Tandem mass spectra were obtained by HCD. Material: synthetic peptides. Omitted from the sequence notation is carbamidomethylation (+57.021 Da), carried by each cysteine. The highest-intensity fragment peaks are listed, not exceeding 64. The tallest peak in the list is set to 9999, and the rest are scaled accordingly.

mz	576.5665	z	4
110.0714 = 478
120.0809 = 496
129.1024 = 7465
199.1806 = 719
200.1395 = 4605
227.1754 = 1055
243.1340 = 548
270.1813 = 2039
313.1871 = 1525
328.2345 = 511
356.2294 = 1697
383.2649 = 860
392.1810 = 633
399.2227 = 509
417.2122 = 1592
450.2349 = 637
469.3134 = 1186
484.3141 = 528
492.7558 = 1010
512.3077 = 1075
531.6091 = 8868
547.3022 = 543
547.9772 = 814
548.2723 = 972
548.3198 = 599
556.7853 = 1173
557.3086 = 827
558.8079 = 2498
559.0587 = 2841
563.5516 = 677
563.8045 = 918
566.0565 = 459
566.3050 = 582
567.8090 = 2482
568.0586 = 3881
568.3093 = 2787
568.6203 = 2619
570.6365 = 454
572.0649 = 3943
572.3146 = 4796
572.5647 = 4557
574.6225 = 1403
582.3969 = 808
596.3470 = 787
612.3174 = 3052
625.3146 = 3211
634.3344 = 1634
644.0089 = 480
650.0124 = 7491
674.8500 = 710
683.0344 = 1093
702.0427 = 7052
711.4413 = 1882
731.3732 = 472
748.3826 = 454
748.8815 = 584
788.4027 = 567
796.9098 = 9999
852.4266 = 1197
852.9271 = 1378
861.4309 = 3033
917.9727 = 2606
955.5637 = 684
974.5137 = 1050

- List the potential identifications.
  - AKGVLLEPFVHQVGGHSCVLR | 99%

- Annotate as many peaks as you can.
  y4: 547.3022
y5: 634.3344
y9^2: 492.7558
y10^2: 556.7853
y11^2: 625.3146
y11^3: 417.2122
y12^2: 674.8500
y12^3: 450.2349
y13^2: 748.3826
y14^2: 796.9098
y14^3: 531.6091
y15^2: 861.4309
y15^3: 574.6225
y16^2: 917.9727
y16^3: 612.3174
y17^2: 974.5137
y17^3: 650.0124
y18^3: 683.0344
y19^3: 702.0427
y20^4: 558.8079
b2: 200.1395
b4: 356.2294
b5: 469.3134
b6: 582.3969
b7: 711.4413
b9: 955.5637
b11^2: 596.3470
b16^3: 557.3086
y10-NH3^2: 548.2723
y14-NH3^2: 788.4027
y15-H2O^2: 852.4266
b3-H2O^2: 120.0809
a4: 328.2345
precursor-H2O^4: 572.0649
precursor-NH3^4: 572.3146
internal-LL-CO: 199.1806
internal-LL: 227.1754
internal-LE: 243.1340
internal-GVL: 270.1813
internal-GVLL: 383.2649
imm H: 110.0714
y20^4+i: 559.0587
precursor-NH3^4+i: 572.5647
y13^2+i: 748.8815
y15-H2O^2+i: 852.9271